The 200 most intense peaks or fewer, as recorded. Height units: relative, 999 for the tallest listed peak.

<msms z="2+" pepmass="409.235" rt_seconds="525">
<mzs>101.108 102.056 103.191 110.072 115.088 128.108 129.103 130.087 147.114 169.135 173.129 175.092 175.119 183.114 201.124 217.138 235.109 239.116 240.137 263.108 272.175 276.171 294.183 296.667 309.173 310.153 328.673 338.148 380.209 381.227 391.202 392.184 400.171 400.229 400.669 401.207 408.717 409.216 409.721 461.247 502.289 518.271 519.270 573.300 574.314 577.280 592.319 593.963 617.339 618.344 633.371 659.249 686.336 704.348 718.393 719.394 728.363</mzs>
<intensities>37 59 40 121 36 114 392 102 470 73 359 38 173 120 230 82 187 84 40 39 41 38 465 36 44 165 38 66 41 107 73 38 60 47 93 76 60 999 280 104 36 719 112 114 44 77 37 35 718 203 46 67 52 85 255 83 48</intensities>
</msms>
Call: VTVGGQTR (99%)
Formula: C33H60N12O12 | Calculated monoisotopic mass: 816.4454 Da | Measured neutral mass: 816.455 Da
Interpreted peaks:
* 173.129 = a2
* 175.119 = y1
* 183.114 = b2-H2O
* 201.124 = b2
* 309.173 = y6++
* 400.229 = p-H2O++
* 461.247 = y4
* 518.271 = y5
* 519.270 = y5 isotope
* 617.339 = y6
* 618.344 = y6 isotope
* 718.393 = y7
* 719.394 = y7 isotope

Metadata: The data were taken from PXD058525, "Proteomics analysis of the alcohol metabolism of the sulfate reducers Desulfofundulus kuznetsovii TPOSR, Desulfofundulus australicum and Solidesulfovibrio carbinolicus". The sample: material: cells; genotype: wild type; treatment: electron donor: methanol; dose: 20 mM; medium: sulfate basal medium with cobalt and vitamin B12; time: mid-exponential phase. Protease for the digest: trypsin. Acquired on Orbitrap Exploris 480 with HCD.